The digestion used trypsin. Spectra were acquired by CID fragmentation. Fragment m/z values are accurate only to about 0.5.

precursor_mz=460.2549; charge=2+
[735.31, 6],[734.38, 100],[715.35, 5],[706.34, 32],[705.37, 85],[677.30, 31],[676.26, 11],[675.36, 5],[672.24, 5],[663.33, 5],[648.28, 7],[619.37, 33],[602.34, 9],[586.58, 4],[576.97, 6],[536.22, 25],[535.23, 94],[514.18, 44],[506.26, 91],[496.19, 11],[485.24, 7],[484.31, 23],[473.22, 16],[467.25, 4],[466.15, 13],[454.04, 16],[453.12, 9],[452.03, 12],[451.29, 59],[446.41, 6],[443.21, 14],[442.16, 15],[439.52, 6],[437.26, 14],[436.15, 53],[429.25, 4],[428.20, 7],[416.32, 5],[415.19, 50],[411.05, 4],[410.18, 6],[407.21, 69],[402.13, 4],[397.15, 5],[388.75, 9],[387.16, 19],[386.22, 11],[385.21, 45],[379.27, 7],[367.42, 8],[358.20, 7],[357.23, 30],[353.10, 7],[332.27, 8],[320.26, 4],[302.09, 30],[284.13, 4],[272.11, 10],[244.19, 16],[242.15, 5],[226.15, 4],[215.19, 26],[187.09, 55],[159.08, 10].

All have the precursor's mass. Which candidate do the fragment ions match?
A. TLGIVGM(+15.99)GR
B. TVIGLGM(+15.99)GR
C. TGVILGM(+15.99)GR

A - TLGIVGM(+15.99)GR. Series b and y, matched ions: 11 for A, 4 for B and 5 for C.

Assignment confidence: almost certain
Assignments: [(187.09, "a2"), (215.19, "b2"), (244.19, "a3"), (272.11, "b3"), (379.27, "y3"), (385.21, "b4"), (386.22, "b4 13C"), (436.15, "y4"), (437.26, "y4 13C"), (451.29, "parent-H2O++"), (484.31, "b5"), (485.24, "b5 13C"), (535.23, "y5"), (536.22, "y5 13C"), (648.28, "y6"), (705.37, "y7"), (706.34, "y7 13C")]